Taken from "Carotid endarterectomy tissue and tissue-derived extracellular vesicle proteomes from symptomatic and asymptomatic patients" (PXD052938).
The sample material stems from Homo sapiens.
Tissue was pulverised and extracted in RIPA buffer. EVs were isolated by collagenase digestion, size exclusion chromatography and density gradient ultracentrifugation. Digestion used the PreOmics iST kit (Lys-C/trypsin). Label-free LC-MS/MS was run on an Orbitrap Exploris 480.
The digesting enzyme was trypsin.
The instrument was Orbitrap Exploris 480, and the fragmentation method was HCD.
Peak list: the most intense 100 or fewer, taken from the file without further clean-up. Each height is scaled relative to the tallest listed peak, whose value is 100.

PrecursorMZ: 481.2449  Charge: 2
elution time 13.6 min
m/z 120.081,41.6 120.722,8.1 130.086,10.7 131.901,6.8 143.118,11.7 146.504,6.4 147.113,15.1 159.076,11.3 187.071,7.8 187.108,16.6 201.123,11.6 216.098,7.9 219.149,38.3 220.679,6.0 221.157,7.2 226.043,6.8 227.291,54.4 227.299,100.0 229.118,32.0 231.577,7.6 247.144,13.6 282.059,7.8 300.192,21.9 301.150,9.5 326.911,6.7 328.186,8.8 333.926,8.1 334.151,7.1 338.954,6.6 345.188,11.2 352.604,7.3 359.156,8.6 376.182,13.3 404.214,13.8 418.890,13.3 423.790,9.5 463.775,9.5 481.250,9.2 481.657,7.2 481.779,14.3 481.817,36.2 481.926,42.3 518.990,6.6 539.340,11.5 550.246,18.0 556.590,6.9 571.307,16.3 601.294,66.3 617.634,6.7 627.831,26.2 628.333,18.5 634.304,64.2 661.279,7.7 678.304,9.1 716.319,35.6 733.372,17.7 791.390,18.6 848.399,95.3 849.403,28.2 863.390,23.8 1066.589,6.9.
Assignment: LN(+0.98)VTEQEK
Confidence: 99%
Modified residues: deamidation on N2
Error: -1.2 ppm
Explained intensity: 28%
Cleavages seen: 5 of 7
Organism: Homo sapiens
Precursor neutral mass: 960.475 Da
Residues whose order the peaks leave open: T4-E5, Q6-E7
Identified fragments: 147.113 is y1; 404.214 is y3; 634.304 is y5; 733.372 is y6; 848.399 is y7; 229.118 is b2; 328.186 is b3; 130.086 is y1-NH3; 201.123 is a2; 300.192 is a3; 359.156 is internal TEQ; 849.403 is y7+i